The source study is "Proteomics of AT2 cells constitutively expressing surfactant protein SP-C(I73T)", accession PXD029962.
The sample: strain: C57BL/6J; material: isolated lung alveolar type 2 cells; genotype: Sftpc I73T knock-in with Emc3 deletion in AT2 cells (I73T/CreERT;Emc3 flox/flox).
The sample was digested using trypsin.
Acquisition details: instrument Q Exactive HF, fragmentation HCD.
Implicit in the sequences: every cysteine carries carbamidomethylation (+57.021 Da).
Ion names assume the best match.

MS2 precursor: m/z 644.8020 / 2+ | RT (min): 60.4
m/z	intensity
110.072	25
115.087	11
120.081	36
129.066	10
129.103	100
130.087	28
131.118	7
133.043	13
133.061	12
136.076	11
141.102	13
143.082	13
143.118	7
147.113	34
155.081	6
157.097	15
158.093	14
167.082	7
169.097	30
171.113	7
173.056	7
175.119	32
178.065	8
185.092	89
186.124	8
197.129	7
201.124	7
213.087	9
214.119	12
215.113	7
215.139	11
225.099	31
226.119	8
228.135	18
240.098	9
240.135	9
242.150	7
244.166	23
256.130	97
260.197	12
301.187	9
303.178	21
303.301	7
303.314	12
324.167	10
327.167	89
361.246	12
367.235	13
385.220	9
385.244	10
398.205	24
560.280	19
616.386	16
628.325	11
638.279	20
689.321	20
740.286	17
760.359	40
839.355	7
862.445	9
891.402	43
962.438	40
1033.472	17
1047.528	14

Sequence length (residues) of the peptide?
13 amino acid residues.

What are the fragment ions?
[(175.119, "y(1)"), (303.178, "y(3)"), (560.280, "y(5)"), (689.321, "y(6)"), (760.359, "y(7)"), (891.402, "y(8)"), (962.438, "y(9)"), (1033.472, "y(10)"), (185.092, "b(2)"), (256.130, "b(3)"), (327.167, "b(4)"), (398.205, "b(5)"), (158.093, "y(1)-17"), (167.082, "b(2)-18"), (157.097, "a(2)"), (228.135, "a(3)"), (115.087, "int. AA-28"), (129.066, "int. GA"), (143.082, "int. AA"), (214.119, "int. AAA")]

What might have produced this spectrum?
[Acetyl]-AAAAAMAEQEGAR (0.99)